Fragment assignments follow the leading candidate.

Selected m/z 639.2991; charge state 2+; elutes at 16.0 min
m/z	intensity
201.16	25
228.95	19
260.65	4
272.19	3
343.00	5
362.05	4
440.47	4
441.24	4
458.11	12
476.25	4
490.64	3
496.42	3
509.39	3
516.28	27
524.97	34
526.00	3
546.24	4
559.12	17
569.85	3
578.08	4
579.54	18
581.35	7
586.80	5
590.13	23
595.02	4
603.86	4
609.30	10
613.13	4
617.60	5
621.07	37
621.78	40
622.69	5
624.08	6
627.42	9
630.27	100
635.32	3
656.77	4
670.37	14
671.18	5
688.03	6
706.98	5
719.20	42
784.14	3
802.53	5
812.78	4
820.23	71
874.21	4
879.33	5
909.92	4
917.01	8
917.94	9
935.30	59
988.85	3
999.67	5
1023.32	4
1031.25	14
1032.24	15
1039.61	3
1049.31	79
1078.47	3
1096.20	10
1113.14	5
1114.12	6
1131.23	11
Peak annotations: 476.25 [y4] | 590.13 [y5 +N] | 719.20 [y6 +E] | 820.23 [y7 +T] | 935.30 [y8 +D] | 1049.31 [y9 +N] | 524.97 [y9++] | 228.95 [b2 +DL] | 343.00 [b3 +N] | 559.12 [b5 +DT] | 688.03 [b6 +E] | 1131.23 [b10] | 1031.25 [y9-H2O] | 1032.24 [y9-NH3] | 516.28 [y9-H2O++] | 784.14 [b7-H2O] | 458.11 [b4 or y4-H2O] | 630.27 [p-H2O++]
Putative peptide: DLNDTENDTIK - 0.99
Modifications: none; Calculated monoisotopic mass: 1276.5783 Da; Intensity explained: 62%; Backbone bonds with an ion: 7 of 10; From protein: Glutamate synthase (NADH) large subunit (C8U37_10539, A0A2T5IMV9); Protein positions: 1443-1453; Neutral mass: 1276.584 Da; Residues the ladder does not order: D1-L2, D8-I10

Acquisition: Sample organism: Trichococcus patagoniensis. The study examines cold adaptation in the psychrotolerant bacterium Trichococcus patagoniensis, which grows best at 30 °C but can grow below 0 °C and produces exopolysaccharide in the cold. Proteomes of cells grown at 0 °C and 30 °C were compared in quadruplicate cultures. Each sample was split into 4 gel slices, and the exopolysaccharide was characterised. Experimental condition: strain: DSM 18806T; material: cells; treatment: growth at 30 °C; extract: French press lysate, in-gel tryptic digest; fraction: gel slice d. The peptides result from digestion with trypsin. Instrument used: LTQ Orbitrap. Fragmentation used: CID. The fragment scans are low resolution (about ±0.5 m/z).